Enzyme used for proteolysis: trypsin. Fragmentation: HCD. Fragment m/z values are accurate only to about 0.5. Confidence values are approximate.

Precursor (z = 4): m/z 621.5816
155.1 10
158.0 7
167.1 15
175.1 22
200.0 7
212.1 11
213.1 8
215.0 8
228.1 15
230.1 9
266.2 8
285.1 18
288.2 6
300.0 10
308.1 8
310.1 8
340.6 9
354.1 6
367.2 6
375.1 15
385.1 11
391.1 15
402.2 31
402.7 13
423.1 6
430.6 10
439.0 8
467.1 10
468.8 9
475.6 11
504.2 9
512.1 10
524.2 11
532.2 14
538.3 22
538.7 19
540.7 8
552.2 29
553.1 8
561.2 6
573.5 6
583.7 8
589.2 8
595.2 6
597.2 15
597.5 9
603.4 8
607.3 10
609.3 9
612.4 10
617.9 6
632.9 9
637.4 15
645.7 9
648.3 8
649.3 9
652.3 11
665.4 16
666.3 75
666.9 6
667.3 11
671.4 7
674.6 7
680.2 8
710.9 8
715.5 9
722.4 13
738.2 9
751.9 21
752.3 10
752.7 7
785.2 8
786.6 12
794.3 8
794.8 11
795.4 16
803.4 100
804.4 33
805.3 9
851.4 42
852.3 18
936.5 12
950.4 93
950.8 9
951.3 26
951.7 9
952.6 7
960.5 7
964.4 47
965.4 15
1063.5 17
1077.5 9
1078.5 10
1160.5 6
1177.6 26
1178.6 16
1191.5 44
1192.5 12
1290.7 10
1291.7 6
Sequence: TKLEDH(+57.02)LEGIINIFHQYSIR, weak or TKLE(+57.02)DHLEGIINIFHQYSIR, very weak or TKLED(+57.02)HLEGIINIFHQYSIR, very weak
These differ only in where the modification sits.
Peaks accounted for, assuming the first: 175.1 = y1; 212.1 = b2-H2O; 230.1 = b2; 288.2 = y2; 375.1 = y3; 391.1 = b6²⁺; 402.2 = y6²⁺; 512.1 = b8²⁺ or b13³⁺; 538.3 = y4; 540.7 = b9²⁺; 597.2 = b10²⁺; 645.7 = y10²⁺; 648.3 = y5-H2O; 649.3 = y5-NH3 or b16³⁺; 666.3 = y5; 710.9 = b12²⁺; 795.4 = y13²⁺; 803.4 = y6; 804.4 = y6 13C; 950.4 = y7; 964.4 = b16-H2O²⁺; 1063.5 = y8; 1160.5 = y9-NH3; 1177.6 = y9; 1178.6 = y9 13C; 1191.5 = y19²⁺; 1290.7 = y10; 1291.7 = y10 13C